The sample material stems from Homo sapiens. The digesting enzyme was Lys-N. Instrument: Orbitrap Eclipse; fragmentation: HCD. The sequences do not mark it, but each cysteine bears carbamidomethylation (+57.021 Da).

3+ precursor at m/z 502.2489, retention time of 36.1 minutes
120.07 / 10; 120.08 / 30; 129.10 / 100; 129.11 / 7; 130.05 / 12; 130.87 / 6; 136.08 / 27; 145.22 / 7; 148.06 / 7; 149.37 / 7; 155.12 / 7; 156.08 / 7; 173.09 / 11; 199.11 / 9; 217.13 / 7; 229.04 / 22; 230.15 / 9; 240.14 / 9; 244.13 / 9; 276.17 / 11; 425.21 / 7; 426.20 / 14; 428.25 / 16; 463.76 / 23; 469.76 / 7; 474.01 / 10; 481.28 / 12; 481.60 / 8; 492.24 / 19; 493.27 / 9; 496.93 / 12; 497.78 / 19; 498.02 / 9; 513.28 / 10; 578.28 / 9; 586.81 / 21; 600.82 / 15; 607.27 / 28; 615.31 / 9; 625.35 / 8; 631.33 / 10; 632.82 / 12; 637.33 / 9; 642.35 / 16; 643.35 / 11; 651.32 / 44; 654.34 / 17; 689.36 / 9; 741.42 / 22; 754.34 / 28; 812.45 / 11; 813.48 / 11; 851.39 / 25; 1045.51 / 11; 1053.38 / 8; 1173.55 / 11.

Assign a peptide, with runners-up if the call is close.
KTPTPEPFDSETR [very high, 99%]

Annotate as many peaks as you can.
120.08 (F immonium); 129.11 (R immonium); 230.15 (b2); 276.17 (y2); 426.20 (y7++); 428.25 (b4); 492.24 (y4); 607.27 (y5); 654.34 (b6); 754.34 (y6); 851.39 (y7)

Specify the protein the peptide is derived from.
Nuclear receptor-binding protein 2 (NRBP2, Q9NSY0), residues 408 to 420.

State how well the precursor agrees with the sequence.
Referenced to the computed m/z of 502.2475, the error is +2.9 ppm.